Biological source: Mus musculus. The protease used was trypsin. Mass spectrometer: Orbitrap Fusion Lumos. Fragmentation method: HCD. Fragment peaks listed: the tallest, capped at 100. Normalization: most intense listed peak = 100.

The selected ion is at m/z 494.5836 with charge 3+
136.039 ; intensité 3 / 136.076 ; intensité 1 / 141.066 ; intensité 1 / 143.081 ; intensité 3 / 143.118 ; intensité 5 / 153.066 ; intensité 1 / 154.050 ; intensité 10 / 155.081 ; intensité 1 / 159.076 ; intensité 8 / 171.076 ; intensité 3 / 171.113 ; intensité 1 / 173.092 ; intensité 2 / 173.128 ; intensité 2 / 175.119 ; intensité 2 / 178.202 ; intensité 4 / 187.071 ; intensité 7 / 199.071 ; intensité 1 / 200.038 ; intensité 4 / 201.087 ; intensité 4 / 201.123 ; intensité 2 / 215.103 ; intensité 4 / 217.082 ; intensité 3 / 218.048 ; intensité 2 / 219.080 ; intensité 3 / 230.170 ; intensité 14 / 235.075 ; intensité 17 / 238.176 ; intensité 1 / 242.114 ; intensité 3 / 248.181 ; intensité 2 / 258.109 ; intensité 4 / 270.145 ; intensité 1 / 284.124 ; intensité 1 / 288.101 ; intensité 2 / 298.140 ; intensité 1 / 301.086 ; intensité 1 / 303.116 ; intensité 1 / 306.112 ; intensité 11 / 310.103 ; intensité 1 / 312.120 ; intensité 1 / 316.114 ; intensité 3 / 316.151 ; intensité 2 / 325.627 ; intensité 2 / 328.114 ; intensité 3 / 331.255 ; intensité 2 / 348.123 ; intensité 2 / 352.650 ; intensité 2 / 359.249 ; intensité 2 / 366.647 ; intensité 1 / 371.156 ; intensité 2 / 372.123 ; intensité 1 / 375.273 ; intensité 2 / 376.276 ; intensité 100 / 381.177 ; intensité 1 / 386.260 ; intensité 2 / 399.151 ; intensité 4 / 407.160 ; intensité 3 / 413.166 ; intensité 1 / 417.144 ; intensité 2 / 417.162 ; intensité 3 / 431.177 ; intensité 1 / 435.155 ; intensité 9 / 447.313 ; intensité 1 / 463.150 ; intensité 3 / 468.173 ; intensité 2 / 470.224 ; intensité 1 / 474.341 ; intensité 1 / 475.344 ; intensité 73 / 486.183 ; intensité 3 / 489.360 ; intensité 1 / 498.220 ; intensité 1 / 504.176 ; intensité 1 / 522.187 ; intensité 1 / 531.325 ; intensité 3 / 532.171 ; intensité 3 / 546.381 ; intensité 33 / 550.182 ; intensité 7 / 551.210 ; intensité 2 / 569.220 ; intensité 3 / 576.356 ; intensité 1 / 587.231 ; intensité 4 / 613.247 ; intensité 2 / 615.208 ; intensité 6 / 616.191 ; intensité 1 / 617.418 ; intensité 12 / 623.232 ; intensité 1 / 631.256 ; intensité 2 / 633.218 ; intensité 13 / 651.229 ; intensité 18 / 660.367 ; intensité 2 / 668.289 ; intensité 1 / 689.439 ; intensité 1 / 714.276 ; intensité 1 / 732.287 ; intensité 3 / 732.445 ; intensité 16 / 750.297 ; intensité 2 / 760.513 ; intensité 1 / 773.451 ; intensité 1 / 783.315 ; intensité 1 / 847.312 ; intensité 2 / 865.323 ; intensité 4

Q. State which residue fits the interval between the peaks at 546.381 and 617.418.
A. Here the gap is 71.037, a match for alanine (A) with its residue mass of 71.037.

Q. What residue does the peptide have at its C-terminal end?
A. Lysine, i.e. K.

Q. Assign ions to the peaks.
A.
y1 376.276
y2 475.344
y2++ 238.176
y3 546.381
y4 617.418
y5 732.445
b2 235.075
b3 306.112
b4 435.155
b5 550.182
b6 651.229
b7 750.297
b8 865.323
y1-NH3 359.249
b2-CH4SO 171.076
b3-CH4SO 242.114
b3-H2O 288.101
b4-CH4SO 371.156
b4-H2O 417.144
b5-CH4SO 486.183
b5-H2O 532.171
b6-CH4SO 587.231
b6-H2O 633.218
b7-H2O 732.287
b8-H2O 847.312
a4 407.160
a5 522.187
a6 623.232
internal AA 143.081
internal AV-CO 143.118
internal DA-CO 159.076
internal AV 171.113
internal AE-CO 173.092
internal TV-CO 173.128
internal DA 187.071
internal DT-H2O 199.071
internal AE 201.087
internal TV 201.123
internal VD 215.103
internal DT 217.082
internal M(ox)A 219.080
internal DAA 258.109
internal DTV-H2O 298.140
internal AED 316.114
internal DTV 316.151
internal M(ox)AE 348.123
internal AEDT 417.162
internal DTVD 431.177
internal M(ox)AED 463.150
tag ion 230.170

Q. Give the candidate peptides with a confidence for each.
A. SM(ox)AEDTVDAAVK(tmt), 0.99

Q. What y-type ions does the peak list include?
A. y1, y2, y3, y4 and y5.

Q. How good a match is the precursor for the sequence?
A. We calculate m/z 494.5833, so the error is +0.5 ppm.

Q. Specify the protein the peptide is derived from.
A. Glycerol-3-phosphate dehydrogenase, mitochondrial (Gpd2, Q64521), residues 442 to 453.